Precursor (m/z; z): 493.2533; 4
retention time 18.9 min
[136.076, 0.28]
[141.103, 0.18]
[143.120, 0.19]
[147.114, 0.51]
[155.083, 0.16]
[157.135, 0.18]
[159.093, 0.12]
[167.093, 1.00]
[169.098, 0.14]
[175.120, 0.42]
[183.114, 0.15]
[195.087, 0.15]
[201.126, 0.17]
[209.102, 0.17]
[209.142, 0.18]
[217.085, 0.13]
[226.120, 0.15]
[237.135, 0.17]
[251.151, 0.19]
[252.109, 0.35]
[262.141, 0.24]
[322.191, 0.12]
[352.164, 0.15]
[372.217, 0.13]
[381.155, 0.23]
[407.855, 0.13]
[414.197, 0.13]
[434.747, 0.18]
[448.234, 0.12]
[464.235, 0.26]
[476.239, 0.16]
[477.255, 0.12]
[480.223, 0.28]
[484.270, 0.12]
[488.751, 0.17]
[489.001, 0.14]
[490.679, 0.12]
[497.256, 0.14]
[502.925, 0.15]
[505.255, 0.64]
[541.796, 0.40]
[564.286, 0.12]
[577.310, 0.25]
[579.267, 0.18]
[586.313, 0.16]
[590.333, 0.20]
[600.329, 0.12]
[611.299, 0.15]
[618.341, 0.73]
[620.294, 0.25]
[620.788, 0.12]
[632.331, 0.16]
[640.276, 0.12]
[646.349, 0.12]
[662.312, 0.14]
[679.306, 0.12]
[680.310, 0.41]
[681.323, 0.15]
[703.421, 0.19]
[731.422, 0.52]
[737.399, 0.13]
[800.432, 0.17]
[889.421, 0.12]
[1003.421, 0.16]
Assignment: H(cam)GPVGLLHVDAHTDTTDK (prob. 60%); alternatively (cam)-HGPVGLLHVDAHTDTTDK (prob. 30%)
Protein: Guanidino acid hydrolase, mitochondrial (AGMAT, Q9BSE5) | Protein positions: 176-193 | Measured neutral mass: 1968.984 Da
Interpreted peaks, assuming the first: y1 (147.114) | int GP (155.083) | a1 (167.093) | int HV-CO (209.142) | int TD (217.085) | int HV (237.135) | int LH (251.151) | b2 (252.109) | y2 (262.141) | int HVD (352.164) | b8++ (434.747) | b4 (448.234) | y4 (464.235) | b9++ (484.270) | precursor-H2O++++ (488.751) | precursor-NH3++++ (489.001) | b14+++ (502.925) | b5 (505.255) | b10++ (541.796) | b11++ (577.310) | y5 (579.267) | b6-H2O (600.329) | b6 (618.341) | y11++ (620.294) | y6-H2O (662.312) | y6 (680.310) | b7 (731.422) | y9 (1003.421)

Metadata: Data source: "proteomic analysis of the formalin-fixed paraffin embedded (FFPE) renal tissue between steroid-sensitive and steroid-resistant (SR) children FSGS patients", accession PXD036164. Source species: Homo sapiens. enzyme=trypsin. Instrument = Q Exactive HF; fragmentation = HCD.